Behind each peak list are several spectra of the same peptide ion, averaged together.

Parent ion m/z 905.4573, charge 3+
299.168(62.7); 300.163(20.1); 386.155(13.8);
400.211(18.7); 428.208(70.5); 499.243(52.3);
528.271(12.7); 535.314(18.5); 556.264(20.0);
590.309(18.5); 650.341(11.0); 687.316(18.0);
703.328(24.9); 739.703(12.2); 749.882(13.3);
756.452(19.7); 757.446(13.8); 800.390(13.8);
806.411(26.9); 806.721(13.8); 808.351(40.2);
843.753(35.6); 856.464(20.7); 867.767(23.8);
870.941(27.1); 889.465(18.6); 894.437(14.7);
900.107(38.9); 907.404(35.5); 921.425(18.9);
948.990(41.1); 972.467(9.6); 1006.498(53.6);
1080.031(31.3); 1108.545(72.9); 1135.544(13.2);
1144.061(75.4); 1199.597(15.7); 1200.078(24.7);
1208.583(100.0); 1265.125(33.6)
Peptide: NAIEAGFDGVEIHGAHGYLIDQFLK
Certainty: 99%
Modifications: none
Calculated mass: 2713.3500 Da
Share of listed intensity explained: 67%
Cleavages seen: 11 of 24
Stretches of unproven order: N1-A2, G9-V10, E11-I12, H13-I20, Q22-K25
Ion assignments:
  1208.583 y22 2+
  1144.061 y21 2+
  1108.545 y20 2+
  428.208 b4
  299.168 b3
  1006.498 y18 2+
  499.243 b5
  948.990 y17 2+
  843.753 y23 3+
  1265.125 y23 2+
  1080.031 y19 2+
  870.941 y15 2+
  703.328 b7
  1200.078 y22-NH3 2+
  556.264 b6
  400.211 a4
  535.314 y4
  749.882 y13 2+
  1135.544 y21-NH3 2+
  528.271 a6
  650.341 y5

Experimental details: The origin of the sample is Zea mays. Precursors were fragmented using CID.